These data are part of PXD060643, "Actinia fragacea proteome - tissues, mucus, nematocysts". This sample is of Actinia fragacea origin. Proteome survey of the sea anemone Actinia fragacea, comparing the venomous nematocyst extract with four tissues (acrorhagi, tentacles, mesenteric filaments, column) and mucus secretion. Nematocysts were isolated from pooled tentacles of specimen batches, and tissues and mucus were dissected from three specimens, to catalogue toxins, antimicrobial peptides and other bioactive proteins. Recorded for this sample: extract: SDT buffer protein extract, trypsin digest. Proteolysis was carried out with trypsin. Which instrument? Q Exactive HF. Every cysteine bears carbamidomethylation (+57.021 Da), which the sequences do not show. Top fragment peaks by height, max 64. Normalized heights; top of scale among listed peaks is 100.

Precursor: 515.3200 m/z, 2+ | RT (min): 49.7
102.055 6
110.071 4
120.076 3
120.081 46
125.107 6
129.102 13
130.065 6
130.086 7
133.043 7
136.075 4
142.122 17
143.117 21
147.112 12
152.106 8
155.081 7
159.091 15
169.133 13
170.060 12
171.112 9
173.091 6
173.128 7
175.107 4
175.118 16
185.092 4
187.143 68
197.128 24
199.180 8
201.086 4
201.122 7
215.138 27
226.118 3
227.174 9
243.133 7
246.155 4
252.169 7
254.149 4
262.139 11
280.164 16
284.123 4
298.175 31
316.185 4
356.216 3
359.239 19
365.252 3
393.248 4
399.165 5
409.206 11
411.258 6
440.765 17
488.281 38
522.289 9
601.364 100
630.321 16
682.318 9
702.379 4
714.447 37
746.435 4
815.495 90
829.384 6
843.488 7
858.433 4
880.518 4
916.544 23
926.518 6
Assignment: LTTIIELAR
Reliability: 99%
Modifications: none
Formula: C46H84N12O14
Theoretical neutral mass: 1028.6230 Da
Error: +2.4 ppm
Explained intensity: 56%
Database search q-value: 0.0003
Source protein: Adenosine deaminase (LOC116293184, A0A6P8HN78)
Residues: 57-65
Observed mass: 1028.625 Da
Ions assigned: E immonium = 102.055 | y1 = 175.118 | a2 = 187.143 | b2-H2O = 197.128 | int II-CO = 199.180 | b2 = 215.138 | int II = 227.174 | int IE = 243.133 | y2 = 246.155 | b3-H2O = 298.175 | b3 = 316.185 | int IIE = 356.216 | y3 = 359.239 | b4-H2O = 411.258 | y4 = 488.281 | y5 = 601.364 | y6 = 714.447 | y7 = 815.495 | y8 = 916.544